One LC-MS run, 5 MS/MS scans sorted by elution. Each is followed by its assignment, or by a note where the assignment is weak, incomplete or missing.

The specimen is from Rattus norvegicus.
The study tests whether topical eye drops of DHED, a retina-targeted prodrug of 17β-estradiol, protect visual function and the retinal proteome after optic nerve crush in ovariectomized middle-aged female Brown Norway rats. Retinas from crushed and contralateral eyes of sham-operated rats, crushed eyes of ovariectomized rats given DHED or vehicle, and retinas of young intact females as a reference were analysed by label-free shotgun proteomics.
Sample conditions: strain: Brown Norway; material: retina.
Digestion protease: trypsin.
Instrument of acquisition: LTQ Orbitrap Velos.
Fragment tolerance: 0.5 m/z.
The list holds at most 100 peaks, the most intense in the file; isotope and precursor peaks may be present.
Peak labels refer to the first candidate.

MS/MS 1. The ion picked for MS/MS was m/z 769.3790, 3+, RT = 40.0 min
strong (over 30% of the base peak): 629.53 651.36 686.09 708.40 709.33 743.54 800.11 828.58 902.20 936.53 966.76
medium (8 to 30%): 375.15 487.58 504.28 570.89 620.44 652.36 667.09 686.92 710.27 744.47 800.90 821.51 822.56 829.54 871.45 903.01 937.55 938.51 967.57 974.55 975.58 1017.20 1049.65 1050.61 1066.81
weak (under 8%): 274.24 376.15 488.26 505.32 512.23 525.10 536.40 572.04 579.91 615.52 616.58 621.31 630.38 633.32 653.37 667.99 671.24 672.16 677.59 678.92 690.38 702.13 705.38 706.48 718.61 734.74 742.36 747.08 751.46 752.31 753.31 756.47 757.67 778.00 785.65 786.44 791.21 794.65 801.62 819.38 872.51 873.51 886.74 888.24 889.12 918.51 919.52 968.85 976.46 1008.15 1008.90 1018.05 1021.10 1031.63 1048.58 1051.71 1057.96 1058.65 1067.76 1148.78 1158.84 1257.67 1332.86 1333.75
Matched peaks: {"274.24": "y2", "375.15": "y3", "504.28": "y4", "651.36": "y5", "708.40": "y6", "821.51": "y7", "936.53": "y8", "1049.65": "y9", "1148.78": "y10", "1332.86": "y12", "667.09": "y12^2+", "718.61": "y13^2+", "742.36": "b6", "871.45": "b7", "974.55": "b8", "579.91": "b10^2+", "1257.67": "b11", "629.53": "b11^2+", "686.09": "b12^2+", "743.54": "b13^2+", "800.11": "b14^2+", "828.58": "b15^2+", "902.20": "b16^2+", "966.76": "b17^2+", "1017.20": "b18^2+", "690.38": "y6-H2O", "918.51": "y8-H2O", "1031.63": "y9-H2O", "570.89": "b10-H2O^2+", "620.44": "b11-H2O^2+", "1066.81": "b19^2+ or y19-H2O^2+", "376.15": "y3 13C", "505.32": "y4 13C", "652.36": "y5 13C", "709.33": "y6 13C", "822.56": "y7 13C", "872.51": "b7 13C", "937.55": "y8 13C", "975.58": "b8 13C", "1050.61": "y9 13C", "1333.75": "y12 13C"}
Peptide call: RHEFTAECPSVLDLGFETVR [very high]

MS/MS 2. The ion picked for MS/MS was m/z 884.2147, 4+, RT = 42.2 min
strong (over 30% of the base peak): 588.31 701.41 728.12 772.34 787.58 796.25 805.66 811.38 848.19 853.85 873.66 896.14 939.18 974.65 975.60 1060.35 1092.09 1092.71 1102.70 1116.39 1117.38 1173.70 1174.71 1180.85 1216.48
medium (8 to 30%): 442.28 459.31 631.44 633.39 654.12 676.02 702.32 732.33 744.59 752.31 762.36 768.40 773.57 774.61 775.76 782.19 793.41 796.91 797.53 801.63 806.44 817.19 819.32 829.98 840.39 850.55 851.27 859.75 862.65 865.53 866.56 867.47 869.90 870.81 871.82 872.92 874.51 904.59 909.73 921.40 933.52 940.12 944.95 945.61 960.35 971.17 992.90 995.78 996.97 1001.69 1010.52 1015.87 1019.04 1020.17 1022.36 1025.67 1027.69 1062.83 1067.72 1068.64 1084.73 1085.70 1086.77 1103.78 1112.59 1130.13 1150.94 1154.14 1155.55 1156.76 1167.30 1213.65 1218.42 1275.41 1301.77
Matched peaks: {"459.31": "y4", "588.31": "y5", "701.41": "y6", "772.34": "y7", "873.66": "y8", "974.65": "y9", "1102.70": "y10", "1173.70": "y11", "1301.77": "y12", "1112.59": "b10", "1213.65": "b11", "676.02": "b12^2+", "896.14": "b16^2+", "995.78": "b18^2+", "1060.35": "b19^2+", "1180.85": "b21^2+", "1216.48": "b22^2+", "811.38": "b22^3+", "1092.09": "y20^2+ or b30^3+", "702.32": "y6 13C", "874.51": "y8 13C", "975.60": "y9 13C", "1103.78": "y10 13C", "1174.71": "y11 13C"}
Peptide call: NQLDEGREAVTHLQAQKAELQAQTTALEQAIK selected as M+1 [very high]

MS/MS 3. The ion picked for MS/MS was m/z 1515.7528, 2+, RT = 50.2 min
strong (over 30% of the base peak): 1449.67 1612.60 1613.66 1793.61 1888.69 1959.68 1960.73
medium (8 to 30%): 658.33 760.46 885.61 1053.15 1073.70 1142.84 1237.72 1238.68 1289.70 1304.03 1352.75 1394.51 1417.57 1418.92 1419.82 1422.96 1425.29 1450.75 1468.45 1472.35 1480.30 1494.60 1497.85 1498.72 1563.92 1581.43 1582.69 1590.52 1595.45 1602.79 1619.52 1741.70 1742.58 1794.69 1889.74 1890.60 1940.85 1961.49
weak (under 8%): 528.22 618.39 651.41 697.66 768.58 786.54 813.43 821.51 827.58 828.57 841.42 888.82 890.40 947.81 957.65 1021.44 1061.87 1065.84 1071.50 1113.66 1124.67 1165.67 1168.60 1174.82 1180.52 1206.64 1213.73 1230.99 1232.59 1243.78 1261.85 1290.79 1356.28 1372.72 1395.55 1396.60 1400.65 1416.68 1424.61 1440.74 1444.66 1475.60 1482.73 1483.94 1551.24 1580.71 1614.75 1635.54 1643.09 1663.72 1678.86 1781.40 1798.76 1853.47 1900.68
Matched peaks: {"1237.72": "y10", "1352.75": "y11", "1449.67": "y12", "1612.60": "y13", "1741.70": "y14", "1888.69": "y15", "1959.68": "y16", "1422.96": "y24^2+", "1472.35": "y25^2+", "658.33": "b6", "1071.50": "b10", "1289.70": "b12", "1678.86": "b15", "1793.61": "b16", "1940.85": "b17", "760.46": "y6-NH3", "1124.67": "b11-H2O", "1400.65": "b13-H2O", "1238.68": "y10 13C", "1290.79": "b12 13C", "1450.75": "y12 13C", "1613.66": "y13 13C", "1794.69": "b16 13C", "1889.74": "y15 13C", "1960.73": "y16 13C"}
Peptide call: SVKVEN(+0.98)GAWVAFEYPDFQGQQFILEK [high]

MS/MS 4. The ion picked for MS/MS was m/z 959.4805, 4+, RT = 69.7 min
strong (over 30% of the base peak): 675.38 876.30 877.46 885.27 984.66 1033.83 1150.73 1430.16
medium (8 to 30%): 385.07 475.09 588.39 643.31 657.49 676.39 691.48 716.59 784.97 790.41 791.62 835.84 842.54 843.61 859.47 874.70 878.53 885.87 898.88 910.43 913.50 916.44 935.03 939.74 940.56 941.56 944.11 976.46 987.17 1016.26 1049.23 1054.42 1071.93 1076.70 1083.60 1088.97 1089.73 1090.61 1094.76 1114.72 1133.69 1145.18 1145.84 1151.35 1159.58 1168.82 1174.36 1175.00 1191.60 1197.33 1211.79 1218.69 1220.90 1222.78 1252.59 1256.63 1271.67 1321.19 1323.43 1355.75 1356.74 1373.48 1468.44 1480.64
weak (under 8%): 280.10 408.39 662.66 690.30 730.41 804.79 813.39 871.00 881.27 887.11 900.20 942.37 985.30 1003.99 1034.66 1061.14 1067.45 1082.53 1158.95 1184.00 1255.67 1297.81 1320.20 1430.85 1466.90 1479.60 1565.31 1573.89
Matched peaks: {"588.39": "y5", "675.38": "y6", "790.41": "y7", "877.46": "y8", "976.46": "y9", "1089.73": "y10", "1218.69": "y11", "1355.75": "y12", "842.54": "y15^2+", "1033.83": "y19^2+", "1255.67": "y23^2+", "1320.20": "y24^2+", "1150.73": "y32^3+", "691.48": "b7", "1083.60": "b11", "835.84": "b16^2+", "885.27": "b17^2+", "935.03": "b18^2+", "1076.70": "b21^2+", "1184.00": "b23^2+", "1430.16": "b27^2+", "859.47": "y8-H2O", "1133.69": "y21^2+ or b22^2+", "676.39": "y6 13C", "878.53": "y8 13C", "1090.61": "y10 13C", "1356.74": "y12 13C"}
Peptide call: N(+0.98)AQAPAHPSAHLEEDTVVAVLNTIHEIVSDSLDNAR [very low]; alternatively NAQ(+0.98)APAHPSAHLEEDTVVAVLNTIHEIVSDSLDNAR [very low]; alternatively NAQAPAHPSAHLEEDTVVAVLNTIHEIVSDSLDNAR selected as M+1 [very low]

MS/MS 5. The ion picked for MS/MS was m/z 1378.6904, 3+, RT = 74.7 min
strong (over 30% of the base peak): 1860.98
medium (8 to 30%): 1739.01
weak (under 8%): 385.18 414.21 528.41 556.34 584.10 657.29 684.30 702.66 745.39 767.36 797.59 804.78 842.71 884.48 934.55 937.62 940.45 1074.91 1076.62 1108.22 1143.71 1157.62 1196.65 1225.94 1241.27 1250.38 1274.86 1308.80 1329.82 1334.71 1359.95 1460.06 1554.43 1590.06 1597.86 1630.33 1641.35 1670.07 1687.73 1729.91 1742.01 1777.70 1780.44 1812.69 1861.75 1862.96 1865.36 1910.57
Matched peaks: {"1143.71": "y10", "1359.95": "y12", "937.62": "y17^2+", "1074.91": "y19^2+", "1196.65": "y22^2+", "1739.01": "y32^2+", "1812.69": "y33^2+", "1860.98": "y34^2+", "1241.27": "y34^3+", "657.29": "b6", "556.34": "y5-NH3", "1729.91": "y32-H2O^2+"}
Peptide call: AQNVPFPVSTLVEFVIAATDC(+57.02)TGQEVTDPAKC(+57.02)NLLAEK selected as M+1 [high]